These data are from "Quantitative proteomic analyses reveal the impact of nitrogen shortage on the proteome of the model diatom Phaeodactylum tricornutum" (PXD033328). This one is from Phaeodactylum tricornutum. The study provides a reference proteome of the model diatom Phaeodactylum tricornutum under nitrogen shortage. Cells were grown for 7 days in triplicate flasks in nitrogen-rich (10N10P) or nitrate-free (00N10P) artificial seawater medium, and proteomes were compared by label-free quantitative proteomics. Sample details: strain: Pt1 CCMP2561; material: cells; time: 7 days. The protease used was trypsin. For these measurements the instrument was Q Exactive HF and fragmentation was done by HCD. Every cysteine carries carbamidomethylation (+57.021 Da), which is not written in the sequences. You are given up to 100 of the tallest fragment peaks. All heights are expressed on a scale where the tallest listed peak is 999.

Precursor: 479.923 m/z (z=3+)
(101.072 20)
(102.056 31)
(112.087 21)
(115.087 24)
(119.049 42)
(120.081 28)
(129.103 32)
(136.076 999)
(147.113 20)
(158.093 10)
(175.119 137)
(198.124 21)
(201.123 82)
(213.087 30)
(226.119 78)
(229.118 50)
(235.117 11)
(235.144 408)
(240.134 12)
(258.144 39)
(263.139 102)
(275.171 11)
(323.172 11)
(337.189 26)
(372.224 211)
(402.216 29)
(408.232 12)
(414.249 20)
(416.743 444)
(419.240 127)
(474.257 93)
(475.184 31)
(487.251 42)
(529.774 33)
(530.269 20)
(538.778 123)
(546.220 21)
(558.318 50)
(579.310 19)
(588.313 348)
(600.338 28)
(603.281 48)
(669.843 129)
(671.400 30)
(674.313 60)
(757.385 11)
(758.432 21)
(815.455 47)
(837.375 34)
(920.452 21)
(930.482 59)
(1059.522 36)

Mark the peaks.
y1	175.12
y3	419.24
y7++	416.74
y8++	474.26
y9++	538.78
y10++	588.31
y11++	669.84
b2	263.14
y1-NH3	158.09
y3-NH3	402.22
y4-NH3	558.32
y5-NH3	671.40
y6-NH3	758.43
y7-NH3	815.46
y7-NH3++	408.23
y8-NH3	930.48
y9-NH3	1059.52
y9-H2O++	529.77
y9-NH3++	530.27
y10-H2O++	579.31
a2	235.14
SL internal	201.12
VE internal	229.12
GSL-H2O internal	240.13
GSL internal	258.14
GSLR internal	414.25
imm(E)	102.06
imm(R-NH3)	112.09
imm(F)	120.08
imm(Y)	136.08

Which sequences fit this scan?
VYVEDGSLRPFR (prob. 0.99)
Apparently also in the isolation window: KPDFDAYIDPQK, 3+, precursor 479.57. Ions: y1 147.11, y2 275.17, y3 372.22, y4 487.25, y5 600.34, b5 603.28, b6 674.31, b7 837.38